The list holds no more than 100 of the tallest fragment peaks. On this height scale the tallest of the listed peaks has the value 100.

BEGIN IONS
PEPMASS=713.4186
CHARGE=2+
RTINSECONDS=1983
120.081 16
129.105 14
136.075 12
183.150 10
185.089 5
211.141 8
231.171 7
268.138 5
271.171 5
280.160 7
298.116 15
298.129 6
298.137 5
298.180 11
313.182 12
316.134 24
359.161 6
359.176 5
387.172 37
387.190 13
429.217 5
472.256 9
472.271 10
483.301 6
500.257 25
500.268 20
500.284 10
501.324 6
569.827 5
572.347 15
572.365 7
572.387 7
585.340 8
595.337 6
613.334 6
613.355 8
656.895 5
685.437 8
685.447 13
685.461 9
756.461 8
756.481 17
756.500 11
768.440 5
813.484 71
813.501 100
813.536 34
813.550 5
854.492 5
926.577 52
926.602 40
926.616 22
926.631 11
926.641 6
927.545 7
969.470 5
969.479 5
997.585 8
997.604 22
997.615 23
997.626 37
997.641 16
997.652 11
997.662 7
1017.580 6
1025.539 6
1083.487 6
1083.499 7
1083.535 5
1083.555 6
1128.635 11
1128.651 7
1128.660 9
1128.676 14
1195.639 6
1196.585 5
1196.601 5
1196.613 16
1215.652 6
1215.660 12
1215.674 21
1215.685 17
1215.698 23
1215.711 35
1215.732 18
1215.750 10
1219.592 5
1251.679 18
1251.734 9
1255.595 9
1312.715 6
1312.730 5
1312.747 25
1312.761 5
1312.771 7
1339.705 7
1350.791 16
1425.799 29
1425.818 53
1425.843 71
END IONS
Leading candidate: IPSMAIGAIAGRIVG (99%)
Molecular formula: C63H112N18O17S
Precursor error: +3.7 ppm
Backbone bonds with an ion: 13 of 14
Species: Homo sapiens
Precursor neutral mass: 1424.823 Da
Order not shown by the fragments: G11-R12
Assignments:
- 501.32: y5
- 572.35: y6 +A
- 685.44: y7 +I
- 756.48: y8 +A
- 813.50: y9 +G
- 926.58: y10 +I
- 997.62: y11 +A
- 1128.66: y12 +M
- 1215.69: y13 +S
- 1312.75: y14 +P
- 656.90: y14 2+
- 211.14: b2 +IP
- 298.18: b3 +S
- 429.22: b4 +M
- 500.26: b5 +A
- 613.33: b6 +I
- 854.49: b9 +GAI
- 569.83: b12 2+ +AGR
- 1251.73: b13 +I
- 1350.79: b14 +V
- 280.16: b3-H2O
- 595.34: b6-H2O
- 183.15: a2
- 472.26: a5
- 585.34: a6
- 1425.84: precursor
- 316.13: internal-PSM
- 387.17: internal-PSMA

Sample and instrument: Sample from Homo sapiens. Sample conditions: run type: fraction series; strain: IHW09090; material: HLA-homozygous B lymphoblastoid cells; medium: RPMI with 15% fetal bovine serum and sodium pyruvate; extract: HLA-DQ-bound peptides (SPVL3 antibody affinity eluate); fraction: RP-HPLC fraction 25. Enzyme field: none; sample not digested. Instrument of acquisition: TripleTOF 5600.